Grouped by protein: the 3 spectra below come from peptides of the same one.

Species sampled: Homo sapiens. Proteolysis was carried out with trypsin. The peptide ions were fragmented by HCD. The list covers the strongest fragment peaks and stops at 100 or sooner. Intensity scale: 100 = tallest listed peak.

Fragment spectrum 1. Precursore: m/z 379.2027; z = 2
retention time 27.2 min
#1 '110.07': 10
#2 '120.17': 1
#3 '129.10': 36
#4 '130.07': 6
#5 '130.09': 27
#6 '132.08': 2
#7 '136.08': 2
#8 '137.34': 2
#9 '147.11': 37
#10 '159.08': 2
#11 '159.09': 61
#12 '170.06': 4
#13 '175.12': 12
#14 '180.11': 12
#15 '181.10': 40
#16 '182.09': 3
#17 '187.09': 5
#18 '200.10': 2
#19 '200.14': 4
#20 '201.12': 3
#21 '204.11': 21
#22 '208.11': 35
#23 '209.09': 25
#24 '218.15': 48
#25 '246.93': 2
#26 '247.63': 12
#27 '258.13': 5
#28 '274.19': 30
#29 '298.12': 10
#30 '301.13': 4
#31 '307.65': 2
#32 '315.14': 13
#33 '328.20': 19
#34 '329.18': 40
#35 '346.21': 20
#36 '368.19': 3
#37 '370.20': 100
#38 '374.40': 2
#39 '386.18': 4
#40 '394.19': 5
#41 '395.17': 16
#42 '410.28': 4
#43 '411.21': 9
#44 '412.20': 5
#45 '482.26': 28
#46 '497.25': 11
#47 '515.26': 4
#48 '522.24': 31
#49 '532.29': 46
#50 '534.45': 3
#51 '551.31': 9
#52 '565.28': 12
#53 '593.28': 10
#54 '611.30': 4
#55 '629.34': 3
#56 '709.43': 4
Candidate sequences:
  QPWQAK | secure, 99%
Explained peaks: 129.10: y1-H2O, 130.09: y1-NH3, 147.11: y1, 159.09: W immonium, 200.10: int. QA, 200.14: y2-H2O, 201.12: y2-NH3, 208.11: b2-H2O, 209.09: b2-NH3, 218.15: y2, 258.13: y4-NH3++, 315.14: int. WQ, 328.20: y3-H2O, 329.18: y3-NH3, 346.21: y3, 370.20: precursor-H2O++, 386.18: int. WQA, 394.19: b3-H2O, 395.17: b3-NH3, 412.20: b3, 515.26: y4-NH3, 522.24: b4-H2O, 532.29: y4, 593.28: b5-H2O, 611.30: b5, 629.34: y5

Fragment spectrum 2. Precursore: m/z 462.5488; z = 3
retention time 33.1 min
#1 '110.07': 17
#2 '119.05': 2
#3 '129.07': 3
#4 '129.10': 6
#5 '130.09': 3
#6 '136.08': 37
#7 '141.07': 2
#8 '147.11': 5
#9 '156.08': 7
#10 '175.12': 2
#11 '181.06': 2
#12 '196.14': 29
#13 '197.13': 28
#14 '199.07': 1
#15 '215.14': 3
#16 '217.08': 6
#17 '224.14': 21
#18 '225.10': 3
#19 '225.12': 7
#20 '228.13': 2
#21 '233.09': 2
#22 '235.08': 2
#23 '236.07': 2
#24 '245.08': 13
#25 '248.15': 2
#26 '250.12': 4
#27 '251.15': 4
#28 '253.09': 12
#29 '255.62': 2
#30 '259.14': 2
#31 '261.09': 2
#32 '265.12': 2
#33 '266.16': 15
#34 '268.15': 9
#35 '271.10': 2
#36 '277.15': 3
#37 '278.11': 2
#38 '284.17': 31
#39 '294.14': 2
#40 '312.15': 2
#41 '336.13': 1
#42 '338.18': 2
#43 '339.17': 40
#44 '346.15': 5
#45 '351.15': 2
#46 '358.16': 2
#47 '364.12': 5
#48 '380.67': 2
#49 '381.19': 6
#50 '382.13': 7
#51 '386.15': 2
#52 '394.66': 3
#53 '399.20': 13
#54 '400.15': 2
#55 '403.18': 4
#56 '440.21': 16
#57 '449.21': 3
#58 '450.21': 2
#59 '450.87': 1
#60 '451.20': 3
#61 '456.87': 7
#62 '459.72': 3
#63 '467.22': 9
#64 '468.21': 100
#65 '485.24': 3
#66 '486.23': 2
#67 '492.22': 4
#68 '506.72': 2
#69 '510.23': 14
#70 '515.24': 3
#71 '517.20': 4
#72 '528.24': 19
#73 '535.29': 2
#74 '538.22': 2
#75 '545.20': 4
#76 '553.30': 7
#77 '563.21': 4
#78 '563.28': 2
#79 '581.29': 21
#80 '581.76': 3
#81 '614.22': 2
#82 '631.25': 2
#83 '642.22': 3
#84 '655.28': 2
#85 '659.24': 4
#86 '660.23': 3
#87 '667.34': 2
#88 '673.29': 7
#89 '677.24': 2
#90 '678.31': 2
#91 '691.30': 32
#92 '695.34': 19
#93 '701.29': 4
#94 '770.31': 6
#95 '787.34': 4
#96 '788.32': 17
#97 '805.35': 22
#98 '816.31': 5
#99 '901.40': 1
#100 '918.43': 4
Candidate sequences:
  (pyro)-QLNEINYEDHK | secure, 99%
Explained peaks: 110.07: H immonium, 129.10: y1-H2O, 130.09: y1-NH3, 136.08: Y immonium, 147.11: y1, 197.13: a2, 217.08: int. ED-CO, 225.10: int. DH-CO, 225.12: b2, 228.13: int. LN, 245.08: int. ED, 250.12: int. NY-CO, 253.09: int. DH, 255.62: y4-H2O++, 266.16: y2-H2O, 278.11: int. NY, 284.17: y2, 339.17: b3, 346.15: y5++, 364.12: int. EDH-H2O, 381.19: y3-H2O, 382.13: int. EDH, 394.66: y6-NH3++, 399.20: y3, 403.18: y6++, 440.21: a4, 451.20: y7-NH3++, 456.87: precursor-NH3+++, 459.72: y7++, 468.21: b4, 510.23: y4-H2O, 515.24: y8-H2O++, 528.24: y4, 545.20: int. YEDH, 553.30: a5, 563.28: b5-H2O, 581.29: b5, 667.34: a6, 673.29: y5-H2O, 678.31: b6-NH3, 691.30: y5, 695.34: b6, 787.34: y6-H2O, 788.32: y6-NH3, 805.35: y6, 901.40: y7-NH3, 918.43: y7

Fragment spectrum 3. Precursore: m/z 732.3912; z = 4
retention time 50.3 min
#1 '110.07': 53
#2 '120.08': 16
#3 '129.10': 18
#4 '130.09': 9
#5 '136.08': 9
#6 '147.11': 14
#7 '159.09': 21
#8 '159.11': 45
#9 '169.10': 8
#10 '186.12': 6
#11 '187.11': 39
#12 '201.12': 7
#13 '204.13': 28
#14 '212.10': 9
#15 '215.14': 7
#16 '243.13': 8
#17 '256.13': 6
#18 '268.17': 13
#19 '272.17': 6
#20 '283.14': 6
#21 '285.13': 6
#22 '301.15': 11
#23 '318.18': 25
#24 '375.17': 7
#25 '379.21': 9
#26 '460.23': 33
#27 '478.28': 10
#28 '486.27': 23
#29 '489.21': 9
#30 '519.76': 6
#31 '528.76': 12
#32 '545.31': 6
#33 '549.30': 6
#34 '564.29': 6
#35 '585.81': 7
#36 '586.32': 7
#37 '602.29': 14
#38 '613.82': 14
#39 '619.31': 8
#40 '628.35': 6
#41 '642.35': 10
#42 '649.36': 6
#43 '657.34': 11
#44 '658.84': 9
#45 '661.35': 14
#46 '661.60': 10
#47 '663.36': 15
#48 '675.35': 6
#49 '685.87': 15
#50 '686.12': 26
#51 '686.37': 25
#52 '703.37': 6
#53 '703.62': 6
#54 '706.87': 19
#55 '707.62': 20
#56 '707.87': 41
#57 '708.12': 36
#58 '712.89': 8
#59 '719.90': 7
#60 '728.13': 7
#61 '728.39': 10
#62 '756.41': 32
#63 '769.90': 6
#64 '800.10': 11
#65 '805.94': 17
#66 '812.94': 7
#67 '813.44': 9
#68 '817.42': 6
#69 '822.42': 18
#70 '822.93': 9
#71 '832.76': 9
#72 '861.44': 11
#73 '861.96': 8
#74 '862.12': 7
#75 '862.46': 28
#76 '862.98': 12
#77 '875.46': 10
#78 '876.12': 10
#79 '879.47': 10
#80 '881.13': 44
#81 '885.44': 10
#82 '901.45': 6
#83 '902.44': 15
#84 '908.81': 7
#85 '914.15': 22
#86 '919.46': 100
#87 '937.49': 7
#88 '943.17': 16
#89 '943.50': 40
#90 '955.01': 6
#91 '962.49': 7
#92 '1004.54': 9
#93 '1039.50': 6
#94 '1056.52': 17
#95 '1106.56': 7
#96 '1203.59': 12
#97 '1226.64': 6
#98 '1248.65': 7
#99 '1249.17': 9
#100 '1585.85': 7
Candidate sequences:
  VSVGGEKRDLEIEVVLFHPNYNINGK | secure, 99%
Explained peaks: 110.07: H immonium, 120.08: F immonium, 129.10: y1-H2O, 130.09: y1-NH3, 136.08: Y immonium, 147.11: y1, 159.11: a2, 169.10: b2-H2O, 186.12: y2-H2O, 187.11: b2, 204.13: y2, 212.10: int. PN, 215.14: int. LE-CO, 243.13: int. LE, 268.17: b3-H2O, 285.13: int. FH, 301.15: y3-NH3, 318.18: y3, 375.17: int. PNY, 460.23: y8++, 489.21: int. PNYN, 528.76: y9++, 545.31: y5, 585.81: b11++, 586.32: y15+++, 602.29: y10++, 642.35: b12++, 658.84: y11++, 685.87: y24++++, 686.12: y24++++ isotope, 686.37: y24++++ 2nd isotope, 706.87: b13++, 707.62: y25++++, 707.87: y25++++ isotope, 708.12: y25++++ 2nd isotope, 728.13: precursor-NH3++++, 728.39: precursor-NH3++++ isotope, 756.41: b14++, 800.10: y20+++, 805.94: b15++, 822.42: y7, 832.76: b22+++, 862.12: y22+++, 881.13: y23+++, 902.44: y8-NH3, 914.15: y24+++, 919.46: y8, 943.17: y25+++, 943.50: y16++, 1004.54: b18++, 1039.50: y9-NH3, 1056.52: y9, 1203.59: y10, 1248.65: b22++

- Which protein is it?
  Complement factor B (CFB, P00751).

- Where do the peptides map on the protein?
  QLNEINYEDHK (338-348), QPWQAK (493-498), VSVGGEKRDLEIEVVLFHPNYNINGK (539-564).

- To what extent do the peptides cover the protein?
  Coverage by residue: 43 of 764 (6%).